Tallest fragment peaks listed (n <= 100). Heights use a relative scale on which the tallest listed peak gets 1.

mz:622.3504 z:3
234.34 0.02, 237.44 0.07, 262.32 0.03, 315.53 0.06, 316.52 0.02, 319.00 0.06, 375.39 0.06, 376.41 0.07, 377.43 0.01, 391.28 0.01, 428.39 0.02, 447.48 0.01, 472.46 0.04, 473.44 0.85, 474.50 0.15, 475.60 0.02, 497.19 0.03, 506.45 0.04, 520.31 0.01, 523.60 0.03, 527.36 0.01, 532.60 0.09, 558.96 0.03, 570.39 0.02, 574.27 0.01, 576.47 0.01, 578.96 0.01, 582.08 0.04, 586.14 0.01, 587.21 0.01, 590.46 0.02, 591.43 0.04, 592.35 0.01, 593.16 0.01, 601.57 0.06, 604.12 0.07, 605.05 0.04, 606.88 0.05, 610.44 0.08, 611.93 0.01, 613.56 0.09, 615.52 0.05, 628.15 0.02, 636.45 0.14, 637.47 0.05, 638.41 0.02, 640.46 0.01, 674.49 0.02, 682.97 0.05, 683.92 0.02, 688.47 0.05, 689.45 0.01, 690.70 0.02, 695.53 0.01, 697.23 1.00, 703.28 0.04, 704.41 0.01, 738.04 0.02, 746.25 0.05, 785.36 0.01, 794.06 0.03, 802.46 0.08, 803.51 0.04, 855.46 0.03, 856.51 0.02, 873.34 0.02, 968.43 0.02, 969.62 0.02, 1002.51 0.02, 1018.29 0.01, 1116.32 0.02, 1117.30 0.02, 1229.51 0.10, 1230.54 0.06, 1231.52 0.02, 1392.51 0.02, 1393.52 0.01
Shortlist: {"NFISQIVAENLYPK(+229.16)": 0.99}
Theoretical neutral mass: 1864.0297 Da
Error: -0.2 ppm
Matched intensity: 69%
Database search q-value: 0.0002
Protein: Torsin-1B (Tor1b, Q9ER41)
Precursor neutral mass: 1864.029 Da
Peak identities: 237.44 [y2++], 262.32 [b2], 319.00 [y3++], 376.41 [y1], 377.43 [y1 isotope], 473.44 [y2], 474.50 [y2 isotope], 532.60 [y7++], 558.96 [b10++], 582.08 [y8++], 590.46 [b5], 615.52 [b11++], 636.45 [y3], 637.47 [y3 isotope], 697.23 [b12++], 703.28 [b6], 704.41 [b6 isotope], 746.25 [y11++], 802.46 [b7 or y12++], 855.46 [b8-H2O], 856.51 [b8-H2O isotope], 1002.51 [b9], 1229.51 [b11], 1230.54 [b11 isotope]

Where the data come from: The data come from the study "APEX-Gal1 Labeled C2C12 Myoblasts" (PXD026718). This one is from Mus musculus. Recorded for this sample: strain: C2C12; material: myoblast cells; treatment: APEX-galectin-1 proximity labeling; extract: streptavidin enrichment of biotinylated proteins. Proteins were subjected to digestion with trypsin. Fragmentation was carried out by CID, with Orbitrap Fusion as the instrument. Fragment masses are of low resolution, good to about 0.5 m/z.